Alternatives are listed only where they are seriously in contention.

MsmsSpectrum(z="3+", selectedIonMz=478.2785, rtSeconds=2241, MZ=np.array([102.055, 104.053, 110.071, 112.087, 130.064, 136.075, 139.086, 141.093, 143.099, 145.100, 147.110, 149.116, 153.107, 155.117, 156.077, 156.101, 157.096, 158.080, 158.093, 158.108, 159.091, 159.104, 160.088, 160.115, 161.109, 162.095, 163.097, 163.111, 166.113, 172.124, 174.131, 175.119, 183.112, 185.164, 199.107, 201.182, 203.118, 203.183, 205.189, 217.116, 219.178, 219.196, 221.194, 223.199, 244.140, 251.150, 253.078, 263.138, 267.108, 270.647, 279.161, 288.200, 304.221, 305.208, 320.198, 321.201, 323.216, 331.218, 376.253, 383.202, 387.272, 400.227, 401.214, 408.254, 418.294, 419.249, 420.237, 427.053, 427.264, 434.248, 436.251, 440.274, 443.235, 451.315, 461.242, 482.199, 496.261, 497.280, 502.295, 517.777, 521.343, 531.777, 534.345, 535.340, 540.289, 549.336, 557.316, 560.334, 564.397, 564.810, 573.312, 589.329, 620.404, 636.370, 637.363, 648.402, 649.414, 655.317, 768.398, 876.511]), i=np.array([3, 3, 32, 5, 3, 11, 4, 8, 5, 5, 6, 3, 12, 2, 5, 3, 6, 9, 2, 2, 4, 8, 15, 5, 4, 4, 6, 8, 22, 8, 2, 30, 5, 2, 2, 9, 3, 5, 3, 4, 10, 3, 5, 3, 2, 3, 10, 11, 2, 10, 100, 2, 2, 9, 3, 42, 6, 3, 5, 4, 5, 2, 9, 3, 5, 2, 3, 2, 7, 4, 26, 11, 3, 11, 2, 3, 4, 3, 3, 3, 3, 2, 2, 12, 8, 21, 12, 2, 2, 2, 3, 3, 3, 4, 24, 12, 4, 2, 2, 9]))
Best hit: [iTRAQ8plex]-MLVIDPERR (confident)
Mods: an iTRAQ 8-plex tag on the N-terminus
Formula: C55[13C]7H109N18[15N]O17S
Theoretical neutral mass: 1431.8175 Da
Precursor error: -2.7 ppm
Matched intensity: 37%
Backbone bonds with an ion: 6 of 8
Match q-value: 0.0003
Neutral mass: 1431.814 Da
Order taken from the database: I4-D5, P6-E7
Fragment ions: y4^2+ at 279.161; y1 at 175.119; b1 at 436.251; y2^2+ at 166.113; b2 at 549.336; b3 at 648.402; y4 at 557.316; y4-NH3^2+ at 270.647; b5 at 876.511; y4-NH3 at 540.289; imm R-NH3 at 112.087; int PER at 383.202; a2 at 521.343; a1 at 408.254; imm M at 104.053; y3-NH3 at 443.235; imm E at 102.055; y2 at 331.218; a3 at 620.404; y5-NH3 at 655.317; y6-NH3 at 768.398; y1-NH3 at 158.093

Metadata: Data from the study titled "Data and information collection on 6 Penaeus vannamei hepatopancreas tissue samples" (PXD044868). The sample material stems from Penaeus vannamei. Experimental condition: material: hepatopancreas; treatment: white spot syndrome virus infection; time: 12 h post infection. The enzyme used for digestion was trypsin. Tandem mass spectra were obtained on Q Exactive HF.